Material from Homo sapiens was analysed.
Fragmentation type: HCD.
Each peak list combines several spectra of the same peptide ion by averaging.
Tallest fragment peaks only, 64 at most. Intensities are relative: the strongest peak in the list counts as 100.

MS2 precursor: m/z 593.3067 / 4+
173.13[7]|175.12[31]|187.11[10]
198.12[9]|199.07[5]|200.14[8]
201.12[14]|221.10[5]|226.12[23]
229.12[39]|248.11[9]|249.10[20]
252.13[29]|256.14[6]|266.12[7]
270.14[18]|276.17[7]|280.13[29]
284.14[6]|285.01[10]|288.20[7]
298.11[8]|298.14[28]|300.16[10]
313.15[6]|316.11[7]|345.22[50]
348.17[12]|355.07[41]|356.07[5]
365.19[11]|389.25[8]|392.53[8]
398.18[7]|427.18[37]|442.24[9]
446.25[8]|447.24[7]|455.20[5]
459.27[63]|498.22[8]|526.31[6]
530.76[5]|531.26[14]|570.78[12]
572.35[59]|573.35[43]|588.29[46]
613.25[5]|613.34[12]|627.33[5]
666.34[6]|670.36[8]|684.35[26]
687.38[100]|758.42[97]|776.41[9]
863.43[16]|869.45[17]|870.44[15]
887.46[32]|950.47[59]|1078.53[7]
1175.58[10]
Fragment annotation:
175.12: y1 +R
288.20: y2 +L
345.22: y3 +G
459.27: y4 +N
572.35: y5 +I
687.38: y6 +D
758.42: y7 +A
887.46: y8 +E
442.24: y4-NH3
670.36: y6-NH3
869.45: y8-H2O
298.11: int. EAD-H2O
300.16: int. ADI
316.11: int. EAD
573.35: y5 M+1
870.44: y8-H2O M+1
Top hit: KYENELTLHQNLEADINGLR (0.90)
Formula: C102H164N30O35
Explained intensity: 45%
Cleavages seen: 8 of 19